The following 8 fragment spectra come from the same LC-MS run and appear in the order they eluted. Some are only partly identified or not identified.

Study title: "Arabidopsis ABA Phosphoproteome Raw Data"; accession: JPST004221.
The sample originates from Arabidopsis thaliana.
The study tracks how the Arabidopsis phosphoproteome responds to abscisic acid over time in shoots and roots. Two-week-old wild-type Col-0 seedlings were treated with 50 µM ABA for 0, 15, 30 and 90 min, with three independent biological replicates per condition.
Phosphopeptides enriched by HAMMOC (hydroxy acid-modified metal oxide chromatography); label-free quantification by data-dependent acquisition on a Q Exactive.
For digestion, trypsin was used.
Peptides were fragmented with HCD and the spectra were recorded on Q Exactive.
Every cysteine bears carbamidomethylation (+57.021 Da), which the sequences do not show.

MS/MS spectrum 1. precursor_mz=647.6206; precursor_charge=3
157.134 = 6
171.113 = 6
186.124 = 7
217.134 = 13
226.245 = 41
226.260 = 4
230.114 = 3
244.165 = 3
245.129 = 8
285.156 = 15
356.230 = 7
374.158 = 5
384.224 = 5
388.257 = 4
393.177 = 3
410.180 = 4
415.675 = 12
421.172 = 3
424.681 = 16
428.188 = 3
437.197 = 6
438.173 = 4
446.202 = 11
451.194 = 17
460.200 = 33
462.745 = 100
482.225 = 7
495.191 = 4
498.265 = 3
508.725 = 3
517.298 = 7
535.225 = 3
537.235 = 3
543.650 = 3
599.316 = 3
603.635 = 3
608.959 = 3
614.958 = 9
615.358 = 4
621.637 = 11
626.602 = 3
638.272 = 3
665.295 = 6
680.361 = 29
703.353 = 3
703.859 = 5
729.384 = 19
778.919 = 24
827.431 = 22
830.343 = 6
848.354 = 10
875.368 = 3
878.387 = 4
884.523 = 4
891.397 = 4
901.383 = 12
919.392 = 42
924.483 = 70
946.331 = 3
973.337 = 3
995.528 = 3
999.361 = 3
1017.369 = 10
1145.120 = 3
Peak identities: 388.257 -> y3+ +QIK | 517.298 -> y4+ +E | 680.361 -> y5+ +Y | 827.431 -> y6+ +F | 924.483 -> y7+ +P | 462.745 -> y7++ | 995.528 -> y8+ +A | 498.265 -> y8++ | 703.353 -> y12++ | 946.331 -> b9+ | 1017.369 -> b10+ +A | 438.173 -> b5-H3PO4+ | 535.225 -> b6-H3PO4+ | 374.158 -> b8-H3PO4++ | 848.354 -> b9-H3PO4+ | 424.681 -> b9-H3PO4++ | 919.392 -> b10-H3PO4+ | 999.361 -> b10-H2O+ | 460.200 -> b10-H3PO4++ | 508.725 -> b11-H3PO4++ | 614.958 -> precursor-H3PO4+++ | 217.134 -> internal PF-CO | 245.129 -> internal PF | 421.172 -> internal YEQ | 482.225 -> internal PPDTA | 537.235 -> internal PFYE | 665.295 -> internal PFYEQ | 703.859 -> y12++ 13C
Candidates, best first:
1) GSSS(+79.97)HPPDTAPFYEQIK - 0.45
2) GSS(+79.97)SHPPDTAPFYEQIK - 0.30
3) GS(+79.97)SSHPPDTAPFYEQIK - 0.25
The peaks do not settle the modification site.

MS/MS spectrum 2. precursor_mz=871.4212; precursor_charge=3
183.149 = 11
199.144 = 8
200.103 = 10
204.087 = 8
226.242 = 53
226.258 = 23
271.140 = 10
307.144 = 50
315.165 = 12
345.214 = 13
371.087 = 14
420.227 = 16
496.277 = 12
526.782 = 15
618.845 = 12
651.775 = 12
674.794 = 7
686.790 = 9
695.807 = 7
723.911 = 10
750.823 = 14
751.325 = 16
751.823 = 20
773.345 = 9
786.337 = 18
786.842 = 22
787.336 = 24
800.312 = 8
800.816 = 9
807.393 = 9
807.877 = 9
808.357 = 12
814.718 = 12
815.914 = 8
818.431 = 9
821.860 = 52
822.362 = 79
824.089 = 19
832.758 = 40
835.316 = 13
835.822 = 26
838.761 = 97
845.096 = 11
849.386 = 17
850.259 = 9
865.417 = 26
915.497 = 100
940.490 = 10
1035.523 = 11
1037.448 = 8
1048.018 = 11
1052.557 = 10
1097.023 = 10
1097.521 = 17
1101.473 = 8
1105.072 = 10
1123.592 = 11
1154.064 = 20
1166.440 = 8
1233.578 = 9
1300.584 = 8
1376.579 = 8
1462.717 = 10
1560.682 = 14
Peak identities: 307.144 -> y2+ +CK | 420.227 -> y3+ +I | 915.497 -> y8+ | 1052.557 -> y9+ +H | 526.782 -> y9++ | 1123.592 -> y10+ +A | 618.845 -> y11++ +L | 723.911 -> y13++ +PI | 814.718 -> y22+++ | 1166.440 -> b11+ | 1376.579 -> b13+ +PI | 1560.682 -> b15+ +LA | 849.386 -> b16++ +H | 1097.023 -> b21++ | 1233.578 -> b23++ +IC | 1035.523 -> y9-NH3+ | 1462.717 -> b15-H3PO4+ | 1048.018 -> b21-H3PO4++ | 838.761 -> precursor-H3PO4+++ | 865.417 -> precursor-H2O+++ | 496.277 -> internal PGELV | 1097.521 -> b21++ 13C
Candidates, best first:
1) LGGTTSHTDES(+79.97)PILAHPGELVICK - 0.35
2) LGGTTS(+79.97)HTDESPILAHPGELVICK - 0.20
3) LGGT(+79.97)TSHTDESPILAHPGELVICK - 0.15
4) LGGTT(+79.97)SHTDESPILAHPGELVICK - 0.10
The peaks do not settle the modification site.

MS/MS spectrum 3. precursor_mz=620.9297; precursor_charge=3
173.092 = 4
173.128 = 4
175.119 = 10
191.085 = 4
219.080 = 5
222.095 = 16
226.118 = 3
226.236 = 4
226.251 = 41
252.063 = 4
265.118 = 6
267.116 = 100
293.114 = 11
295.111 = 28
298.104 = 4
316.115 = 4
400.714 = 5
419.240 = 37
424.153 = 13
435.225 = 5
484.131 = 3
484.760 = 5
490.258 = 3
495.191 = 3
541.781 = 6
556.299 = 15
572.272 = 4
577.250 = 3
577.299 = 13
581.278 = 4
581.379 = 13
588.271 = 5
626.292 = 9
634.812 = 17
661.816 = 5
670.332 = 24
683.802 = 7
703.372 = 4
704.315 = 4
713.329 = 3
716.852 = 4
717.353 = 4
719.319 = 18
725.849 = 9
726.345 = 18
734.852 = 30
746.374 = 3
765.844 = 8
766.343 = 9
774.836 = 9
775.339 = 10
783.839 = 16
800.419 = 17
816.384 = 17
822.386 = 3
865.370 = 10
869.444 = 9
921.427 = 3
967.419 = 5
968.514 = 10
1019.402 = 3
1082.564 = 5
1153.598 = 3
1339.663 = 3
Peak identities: 175.119 -> y1+ +R | 419.240 -> y3+ +PF | 556.299 -> y4+ +H | 703.372 -> y5+ +F | 800.419 -> y6+ +P | 400.714 -> y6++ | 967.419 -> y7+ +S(+79.97) | 626.292 -> y10++ +ANV | 683.802 -> y11++ +D | 719.319 -> y12++ +A | 783.839 -> y13++ +E | 865.370 -> y14++ +Y | 577.250 -> y14+++ | 295.111 -> b2+ +MY | 424.153 -> b3+ +E | 495.191 -> b4+ +A | 869.444 -> y7-H3PO4+ | 435.225 -> y7-H3PO4++ | 968.514 -> y8-H3PO4+ | 484.760 -> y8-H3PO4++ | 541.781 -> y9-H3PO4++ | 1153.598 -> y10-H3PO4+ | 577.299 -> y10-H3PO4++ | 634.812 -> y11-H3PO4++ | 1339.663 -> y12-H3PO4+ | 670.332 -> y12-H3PO4++ | 734.852 -> y13-H3PO4++ | 774.836 -> y13-H2O++ | 816.384 -> y14-H3PO4++ | 267.116 -> a2+ | 588.271 -> precursor-H3PO4+++ | 265.118 -> internal YE-CO | 293.114 -> internal YE | 298.104 -> internal EAD-H2O | 316.115 -> internal EAD | 775.339 -> y13-H2O++ 13C
Candidates, best first:
1) MYEADANVS(+79.97)PFHPFR - 0.99
Matched intensity: 72%; Order not shown by the fragments: A6-V8, P13-F14

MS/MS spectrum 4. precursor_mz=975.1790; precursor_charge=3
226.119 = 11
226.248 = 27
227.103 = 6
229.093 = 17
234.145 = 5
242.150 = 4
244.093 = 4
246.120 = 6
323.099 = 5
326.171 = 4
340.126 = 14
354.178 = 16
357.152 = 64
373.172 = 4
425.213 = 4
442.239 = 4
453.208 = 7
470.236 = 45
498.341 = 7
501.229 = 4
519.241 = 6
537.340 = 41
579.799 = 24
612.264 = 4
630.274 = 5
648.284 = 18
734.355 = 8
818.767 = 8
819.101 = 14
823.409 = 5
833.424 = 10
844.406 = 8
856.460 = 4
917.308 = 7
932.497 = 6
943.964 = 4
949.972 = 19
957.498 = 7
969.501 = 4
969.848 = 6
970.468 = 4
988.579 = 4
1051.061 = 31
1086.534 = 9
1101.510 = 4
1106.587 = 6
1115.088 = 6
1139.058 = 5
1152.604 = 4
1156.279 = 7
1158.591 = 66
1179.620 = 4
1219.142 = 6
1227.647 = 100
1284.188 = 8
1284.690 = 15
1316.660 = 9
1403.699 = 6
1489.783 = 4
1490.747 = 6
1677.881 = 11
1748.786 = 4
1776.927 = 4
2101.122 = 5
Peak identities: 498.341 -> y4+ | 988.579 -> y9+ | 1489.783 -> y14+ | 1677.881 -> y16+ +ST | 1776.927 -> y17+ +V | 2101.122 -> y20+ +PNI | 1051.061 -> y20++ | 1115.088 -> y21++ +Q | 1227.647 -> y23++ +PQ | 1284.188 -> y24++ +L | 856.460 -> y24+++ | 229.093 -> b2+ +NN | 357.152 -> b3+ +Q | 470.236 -> b4+ +L | 823.409 -> b7+ +PQQ | 1106.587 -> y21-NH3++ | 1219.142 -> y23-NH3++ | 340.126 -> b3-NH3+ | 453.208 -> b4-NH3+ | 1316.660 -> b12-NH3+ | 442.239 -> a4+ | 969.501 -> precursor-NH3+++ | 226.119 -> internal PQ | 242.150 -> internal QL | 354.178 -> internal PQQ | 1284.690 -> y24++ 13C
Candidates, best first:
1) NNQLPQQPNIVSTSAEDVSSSTKPLIR - 0.90
Matched intensity: 52%; Order not shown by the fragments: P5-Q6, P8-I10, S12-T13, S14-V18, S19-K23, P24-R27

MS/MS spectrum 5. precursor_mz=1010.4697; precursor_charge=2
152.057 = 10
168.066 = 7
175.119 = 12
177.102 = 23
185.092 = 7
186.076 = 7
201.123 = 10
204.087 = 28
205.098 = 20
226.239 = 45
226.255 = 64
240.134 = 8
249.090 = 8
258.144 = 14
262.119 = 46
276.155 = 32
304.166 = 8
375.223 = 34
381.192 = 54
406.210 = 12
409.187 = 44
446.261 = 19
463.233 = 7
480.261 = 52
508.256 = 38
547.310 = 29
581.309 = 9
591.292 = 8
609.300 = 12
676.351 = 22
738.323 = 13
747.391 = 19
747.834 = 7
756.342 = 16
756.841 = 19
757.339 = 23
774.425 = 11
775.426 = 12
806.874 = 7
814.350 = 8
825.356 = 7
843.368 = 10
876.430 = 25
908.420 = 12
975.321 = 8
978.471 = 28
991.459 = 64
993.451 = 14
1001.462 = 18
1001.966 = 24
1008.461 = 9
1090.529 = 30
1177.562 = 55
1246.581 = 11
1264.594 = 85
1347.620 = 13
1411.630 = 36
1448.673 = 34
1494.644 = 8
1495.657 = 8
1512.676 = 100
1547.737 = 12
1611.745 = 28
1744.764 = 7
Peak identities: 276.155 -> y2+ +EK | 375.223 -> y3+ +V | 446.261 -> y4+ +A | 547.310 -> y5+ +T | 676.351 -> y6+ +E | 747.391 -> y7+ +A | 876.430 -> y8+ +E | 991.459 -> y9+ +D | 1090.529 -> y10+ +V | 1177.562 -> y11+ +S | 1264.594 -> y12+ +S | 1411.630 -> y13+ +M(+15.99) | 1512.676 -> y14+ +T | 756.841 -> y14++ | 1611.745 -> y15+ +V | 908.420 -> y17++ +GF | 205.098 -> b2+ +GF | 262.119 -> b3+ +G | 409.187 -> b4+ +F | 508.256 -> b5+ +V | 609.300 -> b6+ +T | 756.342 -> b7+ +M(+15.99) | 843.368 -> b8+ +S | 1744.764 -> b17+ | 258.144 -> y2-H2O+ | 1246.581 -> y12-H2O+ | 1347.620 -> y13-CH4SO+ | 1448.673 -> y14-CH4SO+ | 1495.657 -> y14-NH3+ | 747.834 -> y14-H2O++ | 1547.737 -> y15-CH4SO+ | 591.292 -> b6-H2O+ | 738.323 -> b7-H2O+ | 825.356 -> b8-H2O+ | 177.102 -> a2+ | 381.192 -> a4+ | 480.261 -> a5+ | 581.309 -> a6+ | 978.471 -> precursor-CH4SO++ | 1001.462 -> precursor-H2O++ | 201.123 -> internal VT | 249.090 -> internal TM(+15.99) | 304.166 -> internal GFV | 757.339 -> y14++ 13C | 1001.966 -> precursor-H2O++ 13C
Candidates, best first:
1) GFGFVTM(+15.99)SSVDEAETAVEK - 0.99
Matched intensity: 81%; Order not shown by the fragments: G1-F2, E18-K19

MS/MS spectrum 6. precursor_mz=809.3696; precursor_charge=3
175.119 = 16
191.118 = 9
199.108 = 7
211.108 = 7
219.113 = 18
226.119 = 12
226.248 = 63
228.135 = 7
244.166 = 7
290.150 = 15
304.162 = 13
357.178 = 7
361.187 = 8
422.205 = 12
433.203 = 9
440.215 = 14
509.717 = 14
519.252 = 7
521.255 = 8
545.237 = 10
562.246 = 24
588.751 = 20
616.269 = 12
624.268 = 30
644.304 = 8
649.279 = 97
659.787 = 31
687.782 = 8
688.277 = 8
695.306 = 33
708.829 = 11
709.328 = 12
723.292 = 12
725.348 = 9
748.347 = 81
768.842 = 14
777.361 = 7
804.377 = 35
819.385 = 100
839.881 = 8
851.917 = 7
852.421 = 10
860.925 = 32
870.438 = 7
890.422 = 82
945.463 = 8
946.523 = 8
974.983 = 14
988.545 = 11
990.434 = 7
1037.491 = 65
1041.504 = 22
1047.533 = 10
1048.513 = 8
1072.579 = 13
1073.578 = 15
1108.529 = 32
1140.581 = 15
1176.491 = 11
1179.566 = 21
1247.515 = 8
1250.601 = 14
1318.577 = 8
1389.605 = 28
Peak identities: 175.119 -> y1+ +R | 304.162 -> y2+ +E | 433.203 -> y3+ +E | 562.246 -> y4+ +E | 649.279 -> y5+ +S | 748.347 -> y6+ +V | 819.385 -> y7+ +A | 890.422 -> y8+ +A | 1037.491 -> y9+ +F | 519.252 -> y9++ | 1108.529 -> y10+ +A | 1179.566 -> y11+ +A | 1250.601 -> y12+ +A | 357.178 -> b4+ | 990.434 -> b9+ | 440.215 -> b5-H3PO4+ | 228.135 -> a3+ | 191.118 -> internal AF-CO | 199.108 -> internal PT | 219.113 -> internal AF | 290.150 -> internal AAF | 361.187 -> internal AAAF
Candidates, best first:
1) SAPTT(+79.97)PINQNAAAAFAAVSEEER as its M+1 isotope - 0.90
Matched intensity: 51%; Order not shown by the fragments: S1-T4, T5-Q9, N10-A11

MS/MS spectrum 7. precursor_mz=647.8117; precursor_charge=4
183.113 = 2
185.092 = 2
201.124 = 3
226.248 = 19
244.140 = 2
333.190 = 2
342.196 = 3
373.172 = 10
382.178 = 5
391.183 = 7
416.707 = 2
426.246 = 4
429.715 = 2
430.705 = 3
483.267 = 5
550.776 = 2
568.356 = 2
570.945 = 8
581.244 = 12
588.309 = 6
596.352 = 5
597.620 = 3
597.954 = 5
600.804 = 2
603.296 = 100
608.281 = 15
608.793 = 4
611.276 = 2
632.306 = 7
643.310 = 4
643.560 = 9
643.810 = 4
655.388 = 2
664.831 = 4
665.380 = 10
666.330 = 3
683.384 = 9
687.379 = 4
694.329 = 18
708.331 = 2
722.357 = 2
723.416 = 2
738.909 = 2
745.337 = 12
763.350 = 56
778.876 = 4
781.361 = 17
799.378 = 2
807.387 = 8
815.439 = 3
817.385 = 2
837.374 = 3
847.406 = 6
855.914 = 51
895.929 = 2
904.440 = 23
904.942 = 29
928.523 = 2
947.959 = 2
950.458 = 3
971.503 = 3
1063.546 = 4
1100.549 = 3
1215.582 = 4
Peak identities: 608.281 -> y5+ | 745.337 -> y6+ +H | 373.172 -> y6++ | 429.715 -> y7++ +L | 971.503 -> y8+ +L | 1100.549 -> y9+ +E | 550.776 -> y9++ | 1215.582 -> y10+ +D | 664.831 -> y11++ +L | 778.876 -> y13++ +NN | 807.387 -> y14++ +G | 855.914 -> y15++ +P | 570.945 -> y15+++ | 904.440 -> y16++ +P | 603.296 -> y16+++ | 947.959 -> y17++ +S | 632.306 -> y17+++ | 244.140 -> b2+ +RS | 581.244 -> b5+ +S(+79.97)LG | 694.329 -> b6+ +L | 781.361 -> b7+ +S | 391.183 -> b7++ | 847.406 -> y15-NH3++ | 895.929 -> y16-NH3++ | 426.246 -> b4-H3PO4+ | 483.267 -> b5-H3PO4+ | 596.352 -> b6-H3PO4+ | 683.384 -> b7-H3PO4+ | 763.350 -> b7-H2O+ | 342.196 -> b7-H3PO4++ | 382.178 -> b7-H2O++ | 430.705 -> b8-H2O++ | 666.330 -> a6+ | 643.310 -> precursor-H2O++++ | 643.560 -> precursor-NH3++++ | 183.113 -> internal LS-H2O | 185.092 -> internal SP | 201.124 -> internal LS | 611.276 -> internal PGNNLD | 643.810 -> precursor-NH3++++ 13C | 904.942 -> y16++ 13C
Candidates, best first:
1) RSS(+79.97)LGLSPPGNNLDELLHGNFDR - 0.85
2) RS(+79.97)SLGLSPPGNNLDELLHGNFDR - 0.10
The peaks do not settle the modification site.
Matched intensity: 84%; Order not shown by the fragments: R1-S2, S3-G5, G19-R23

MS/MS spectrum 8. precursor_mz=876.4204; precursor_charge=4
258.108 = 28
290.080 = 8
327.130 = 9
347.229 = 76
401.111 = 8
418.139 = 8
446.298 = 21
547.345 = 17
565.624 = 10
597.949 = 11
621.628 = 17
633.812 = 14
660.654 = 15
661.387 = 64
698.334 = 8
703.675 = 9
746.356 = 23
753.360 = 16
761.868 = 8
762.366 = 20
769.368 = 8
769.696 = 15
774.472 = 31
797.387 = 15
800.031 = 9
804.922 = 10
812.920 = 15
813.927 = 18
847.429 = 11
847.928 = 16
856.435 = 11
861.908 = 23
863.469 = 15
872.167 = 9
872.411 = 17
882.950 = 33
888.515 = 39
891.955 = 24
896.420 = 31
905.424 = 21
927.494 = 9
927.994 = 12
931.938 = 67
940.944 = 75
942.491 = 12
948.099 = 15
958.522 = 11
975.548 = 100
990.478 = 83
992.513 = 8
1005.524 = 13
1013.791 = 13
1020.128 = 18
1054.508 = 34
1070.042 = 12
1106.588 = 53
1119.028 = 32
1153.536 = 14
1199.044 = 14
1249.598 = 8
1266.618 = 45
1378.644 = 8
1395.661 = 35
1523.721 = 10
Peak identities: 347.229 -> y3+ +ISK | 446.298 -> y4+ +V | 547.345 -> y5+ +T | 661.387 -> y6+ +N | 774.472 -> y7+ +I | 888.515 -> y8+ +N | 975.548 -> y9+ +S | 1106.588 -> y10+ +M | 1266.618 -> y11+ +C | 633.812 -> y11++ | 1395.661 -> y12+ +E | 698.334 -> y12++ | 1523.721 -> y13+ +Q | 762.366 -> y13++ | 992.513 -> b10+ | 761.868 -> b14++ | 797.387 -> b15++ +A | 861.908 -> b16++ +E | 905.424 -> b17++ +S | 940.944 -> b18++ +A | 990.478 -> b19++ +V | 660.654 -> b19+++ | 1054.508 -> b20++ +Q | 1119.028 -> b21++ +E | 746.356 -> b21+++ | 1199.044 -> b22++ +C | 948.099 -> b26+++ | 958.522 -> y9-NH3+ | 1249.598 -> y11-NH3+ | 1378.644 -> y12-NH3+ | 753.360 -> b14-NH3++ | 812.920 -> b16-H3PO4++ | 856.435 -> b17-H3PO4++ | 896.420 -> b17-H2O++ | 891.955 -> b18-H3PO4++ | 931.938 -> b18-H2O++ | 1005.524 -> b20-H3PO4++ | 1070.042 -> b21-H3PO4++ | 872.167 -> precursor-NH3++++ | 258.108 -> internal QE | 290.080 -> internal EC | 418.139 -> internal QEC | 872.411 -> precursor-NH3++++ 13C
Candidates, best first:
1) SSPPPEKPTAHLS(+79.97)LAESAVQECMSNINTVISK - 0.55
2) SS(+79.97)PPPEKPTAHLSLAESAVQECMSNINTVISK - 0.35
3) SSPPPEKPT(+79.97)AHLSLAESAVQECMSNINTVISK - 0.05
The peaks do not settle the modification site.